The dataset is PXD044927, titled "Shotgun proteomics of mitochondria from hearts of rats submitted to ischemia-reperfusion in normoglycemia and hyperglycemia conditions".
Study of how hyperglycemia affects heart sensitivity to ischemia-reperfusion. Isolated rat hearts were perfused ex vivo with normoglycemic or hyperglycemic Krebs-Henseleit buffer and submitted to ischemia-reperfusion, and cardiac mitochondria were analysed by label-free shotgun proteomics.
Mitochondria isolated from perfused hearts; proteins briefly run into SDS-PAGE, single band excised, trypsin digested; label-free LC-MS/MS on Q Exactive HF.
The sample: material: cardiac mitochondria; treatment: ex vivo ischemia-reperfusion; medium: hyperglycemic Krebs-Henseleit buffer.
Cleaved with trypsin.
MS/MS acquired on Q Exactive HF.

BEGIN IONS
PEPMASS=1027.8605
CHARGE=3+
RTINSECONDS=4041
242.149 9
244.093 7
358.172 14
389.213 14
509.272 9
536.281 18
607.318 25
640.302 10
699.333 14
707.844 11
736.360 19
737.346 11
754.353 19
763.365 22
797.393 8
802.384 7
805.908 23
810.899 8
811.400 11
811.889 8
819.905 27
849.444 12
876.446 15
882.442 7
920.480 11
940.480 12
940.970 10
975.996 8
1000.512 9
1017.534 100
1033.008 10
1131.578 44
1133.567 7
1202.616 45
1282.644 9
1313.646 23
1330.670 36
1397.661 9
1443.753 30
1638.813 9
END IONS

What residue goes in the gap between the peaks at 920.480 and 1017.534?
Gap 97.054: proline (P), residue mass 97.053.

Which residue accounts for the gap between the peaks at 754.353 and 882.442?
The gap equals 128.089 and corresponds to lysine (K), which has a residue mass of 128.095.

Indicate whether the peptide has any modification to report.
No, there is none to report.

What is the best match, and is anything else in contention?
* KDNPNANKGTLEDQIIQANPALEAFGNAK (0.99)

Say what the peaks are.
389.213 y4+, 536.281 y5+ +F, 607.318 y6+ +A, 736.360 y7+ +E, 849.444 y8+ +L, 920.480 y9+ +A, 1017.534 y10+ +P, 509.272 y10++, 1131.578 y11+ +N, 1202.616 y12+ +A, 1330.670 y13+ +Q, 1443.753 y14+ +I, 358.172 b3+ +KDN, 640.302 b6+ +PNA, 754.353 b7+ +N, 882.442 b8+ +K, 1282.644 b12+, 1397.661 b13+ +D, 699.333 b13++, 763.365 b14++ +Q, 1638.813 b15+ +I, 819.905 b15++, 876.446 b16++ +I, 940.480 b17++ +Q, 975.996 b18++ +A, 1033.008 b19++ +N, 1000.512 y10-NH3+, 1313.646 y13-NH3+, 810.899 b15-H2O++, 811.400 b15-NH3++, 242.149 int. QI, 244.093 int. DQ